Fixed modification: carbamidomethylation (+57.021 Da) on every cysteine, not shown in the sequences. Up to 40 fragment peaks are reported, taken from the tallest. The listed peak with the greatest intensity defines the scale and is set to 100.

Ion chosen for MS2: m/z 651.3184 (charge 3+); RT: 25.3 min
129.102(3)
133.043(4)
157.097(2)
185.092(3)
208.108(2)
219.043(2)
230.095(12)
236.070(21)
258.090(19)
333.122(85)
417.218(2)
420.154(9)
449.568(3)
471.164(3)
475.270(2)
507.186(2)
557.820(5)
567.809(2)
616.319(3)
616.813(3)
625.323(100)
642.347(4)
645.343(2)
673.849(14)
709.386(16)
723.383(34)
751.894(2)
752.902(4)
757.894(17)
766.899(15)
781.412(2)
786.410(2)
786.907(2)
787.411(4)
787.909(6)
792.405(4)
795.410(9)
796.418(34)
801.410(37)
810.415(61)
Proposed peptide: SPARGVAGPRGQDPVSSPCG
Reliability: probable
Mods: only the fixed ones; Molecular formula: C79H130N28O28S; Theoretical neutral mass: 1950.9330 Da; Precursor error: +0.2 ppm; Matched intensity: 80%; Backbone bonds with an ion: 9 of 19; Protein match: Chloride channel CLIC-like protein 1 (CLCC1, Q96S66); Protein's organism: Homo sapiens; Neutral mass: 1950.933 Da
Peaks accounted for:
129.102(3) <unassigned>
133.043(4) <imm. C(cam)>
157.097(2) <a2>
185.092(3) <b2>
208.108(2) <unassigned>
219.043(2) <unassigned>
230.095(12) <int. PC-CO>
236.070(21) <y2>
258.090(19) <int. PC>
333.122(85) <y3>
417.218(2) <unassigned>
420.154(9) <y4>
449.568(3) <unassigned>
471.164(3) <unassigned>
475.270(2) <b10++>
507.186(2) <y5>
557.820(5) <unassigned>
567.809(2) <b12++>
616.319(3) <b13-H2O++>
616.813(3) <b13-NH3++>
625.323(100) <b13++>
642.347(4) <unassigned>
645.343(2) <unassigned>
673.849(14) <b14++>
709.386(16) <unassigned>
723.383(34) <b15++>
751.894(2) <unassigned>
752.902(4) <unassigned>
757.894(17) <b16-H2O++>
766.899(15) <b16++>
781.412(2) <unassigned>
786.410(2) <unassigned>
786.907(2) <unassigned>
787.411(4) <unassigned>
787.909(6) <unassigned>
792.405(4) <unassigned>
795.410(9) <unassigned>
796.418(34) <unassigned>
801.410(37) <b17-H2O++>
810.415(61) <b17++>

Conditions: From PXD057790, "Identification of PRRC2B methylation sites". Sample origin: Homo sapiens. Recorded for this sample: strain: HEK 293T; extract: chymotrypsin digest. The proteins underwent chymotrypsin digestion. MS2 spectra: HCD, acquired on Q Exactive.